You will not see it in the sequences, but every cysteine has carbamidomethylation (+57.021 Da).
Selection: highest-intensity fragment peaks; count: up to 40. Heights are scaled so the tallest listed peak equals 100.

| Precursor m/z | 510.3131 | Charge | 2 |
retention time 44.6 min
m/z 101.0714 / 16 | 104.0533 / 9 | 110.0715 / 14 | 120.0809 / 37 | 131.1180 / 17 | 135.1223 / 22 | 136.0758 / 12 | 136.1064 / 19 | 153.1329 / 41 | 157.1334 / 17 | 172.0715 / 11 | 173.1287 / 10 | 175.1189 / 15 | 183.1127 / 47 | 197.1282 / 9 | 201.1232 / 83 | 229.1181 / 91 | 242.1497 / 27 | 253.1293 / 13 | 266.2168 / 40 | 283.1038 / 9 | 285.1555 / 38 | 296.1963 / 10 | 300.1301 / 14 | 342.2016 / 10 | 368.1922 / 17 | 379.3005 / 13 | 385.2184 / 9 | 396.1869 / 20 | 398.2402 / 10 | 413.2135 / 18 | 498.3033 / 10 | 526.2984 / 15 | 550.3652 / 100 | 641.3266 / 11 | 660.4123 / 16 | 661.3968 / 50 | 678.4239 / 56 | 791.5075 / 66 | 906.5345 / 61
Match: LDLQGNILK[+6.0201]
Confidence in the match: 99%
Also possible: none in contention
Modifications: a heavy SILAC label on K9
Theoretical neutral mass: 1018.6118 Da
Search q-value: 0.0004
Source protein: Chondroadherin-like protein (Chadl, E9Q7T7)
Protein positions: 66-74
Precursor neutral mass: 1018.612 Da
Residues the ladder does not order: G5-N6
Fragment assignments: 101.0714 immonium Q, 135.1223 y1-H2O, 136.1064 y1-NH3, 153.1329 y1, 172.0715 internal GN, 201.1232 a2, 229.1181 b2, 242.1497 internal LQ, 266.2168 y2, 285.1555 internal GNI, 300.1301 internal QGN, 342.2016 b3, 379.3005 y3, 398.2402 internal GNIL, 413.2135 internal LQGN, 550.3652 y5, 641.3266 b6, 661.3968 y6-NH3, 678.4239 y6, 791.5075 y7, 906.5345 y8

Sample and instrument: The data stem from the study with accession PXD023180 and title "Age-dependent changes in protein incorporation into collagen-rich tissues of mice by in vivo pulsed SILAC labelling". Taxon: Mus musculus. The sample: treatment: pulsed SILAC heavy lysine diet. Proteolytic enzyme: trypsin. These are HCD spectra.